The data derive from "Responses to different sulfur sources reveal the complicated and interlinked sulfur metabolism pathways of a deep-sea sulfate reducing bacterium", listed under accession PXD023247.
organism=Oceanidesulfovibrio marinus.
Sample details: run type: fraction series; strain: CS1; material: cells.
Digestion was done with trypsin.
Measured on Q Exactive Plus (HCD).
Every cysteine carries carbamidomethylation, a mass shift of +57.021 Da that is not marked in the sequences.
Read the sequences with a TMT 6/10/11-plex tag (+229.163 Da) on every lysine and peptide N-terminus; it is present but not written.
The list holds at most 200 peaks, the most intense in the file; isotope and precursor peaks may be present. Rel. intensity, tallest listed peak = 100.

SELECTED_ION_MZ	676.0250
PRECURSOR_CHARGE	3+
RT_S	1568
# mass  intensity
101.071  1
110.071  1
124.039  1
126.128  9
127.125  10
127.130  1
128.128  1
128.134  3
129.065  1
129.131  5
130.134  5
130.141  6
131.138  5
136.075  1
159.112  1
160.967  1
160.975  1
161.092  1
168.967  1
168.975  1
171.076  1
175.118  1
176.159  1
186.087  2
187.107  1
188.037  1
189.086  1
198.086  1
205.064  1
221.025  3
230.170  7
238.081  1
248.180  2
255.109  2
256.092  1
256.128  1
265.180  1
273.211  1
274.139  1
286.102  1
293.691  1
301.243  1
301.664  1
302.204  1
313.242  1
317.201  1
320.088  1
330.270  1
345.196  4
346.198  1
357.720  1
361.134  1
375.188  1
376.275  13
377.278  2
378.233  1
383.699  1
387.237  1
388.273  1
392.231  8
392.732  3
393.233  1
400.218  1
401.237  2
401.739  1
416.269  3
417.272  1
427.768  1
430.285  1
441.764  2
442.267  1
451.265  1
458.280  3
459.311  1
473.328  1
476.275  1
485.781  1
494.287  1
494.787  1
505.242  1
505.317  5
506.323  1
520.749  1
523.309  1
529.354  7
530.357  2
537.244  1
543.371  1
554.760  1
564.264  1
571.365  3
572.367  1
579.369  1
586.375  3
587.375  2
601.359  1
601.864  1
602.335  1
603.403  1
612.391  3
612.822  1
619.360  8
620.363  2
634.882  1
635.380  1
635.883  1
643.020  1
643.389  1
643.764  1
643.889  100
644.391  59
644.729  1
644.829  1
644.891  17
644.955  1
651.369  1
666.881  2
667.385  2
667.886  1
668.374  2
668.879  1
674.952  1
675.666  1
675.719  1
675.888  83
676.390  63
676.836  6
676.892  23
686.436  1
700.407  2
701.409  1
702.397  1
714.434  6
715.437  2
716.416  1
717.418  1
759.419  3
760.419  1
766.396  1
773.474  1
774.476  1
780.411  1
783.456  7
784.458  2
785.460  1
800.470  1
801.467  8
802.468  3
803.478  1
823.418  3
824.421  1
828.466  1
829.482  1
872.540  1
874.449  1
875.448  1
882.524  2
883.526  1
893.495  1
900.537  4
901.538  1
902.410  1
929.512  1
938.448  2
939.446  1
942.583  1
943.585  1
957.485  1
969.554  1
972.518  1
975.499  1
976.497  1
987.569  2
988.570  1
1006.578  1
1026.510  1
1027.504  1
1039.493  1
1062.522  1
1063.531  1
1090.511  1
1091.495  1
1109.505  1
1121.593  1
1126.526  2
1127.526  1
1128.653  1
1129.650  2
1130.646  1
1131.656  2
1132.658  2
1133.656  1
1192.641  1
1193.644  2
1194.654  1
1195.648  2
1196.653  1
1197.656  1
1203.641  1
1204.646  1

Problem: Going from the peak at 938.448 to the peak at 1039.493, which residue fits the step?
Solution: Measured gap 101.045 versus residue mass 101.048: a match to threonine (T).

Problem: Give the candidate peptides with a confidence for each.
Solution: SVLGQSVSTDGM[Oxidation]NEK
Estimated confidence: 0.99

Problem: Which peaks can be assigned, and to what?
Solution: y1 376.275, reporter ion 127.125, reporter ion 126.128, b6 801.467, y3 619.360, cleaved tag 230.170, b3 529.354, b6-H2O 783.456, b5 714.434, reporter ion 130.141, reporter ion 129.131, reporter ion 131.138, reporter ion 130.134, y2 505.317, b7 900.537, b4 586.375, b2 416.269, reporter ion 128.134, b6 isotope 802.468, y5 823.418, y5-CH4SO 759.419, b6-H2O isotope 784.458, y8 1126.526, b4 isotope 587.375, y3 isotope 620.363, b5 isotope 715.437, b7-H2O 882.524, b3 isotope 530.357, b8 987.569, y6 938.448, y1 isotope 377.278, y6-CH4SO 874.449, y8-CH4SO 1062.522, y5-CH4SO isotope 760.419, y7-CH4SO 975.499, a7 872.540, b8-H2O 969.554, b1 317.201, b7 isotope 901.538, y8 isotope 1127.526, b8 isotope 988.570, int(SVS-H2O) 256.128, y8-CH4SO isotope 1063.531, b7-H2O isotope 883.526, y4-CH4SO 702.397, b2 isotope 417.272, y8-H2O++ 554.760, y4 766.396, y7 1039.493, a6 773.474, y6 isotope 939.446, y8-NH3 1109.505, b10 isotope 1204.646, reporter ion 127.130, y5 isotope 824.421, reporter ion 128.128, b10 1203.641, y3-NH3 602.335, b6-H2O 2nd isotope 785.460, a5 686.436, y2 isotope 506.323, imm Q 101.071, y4++ 383.699, a2 388.273, y6-CH4SO isotope 875.448, y7-CH4SO isotope 976.497, a6 isotope 774.476, y4-NH3++ 375.188, int(STDG) 361.134, int(SVS) 274.139, int(DGM[Oxidation]) 320.088, b6 2nd isotope 803.478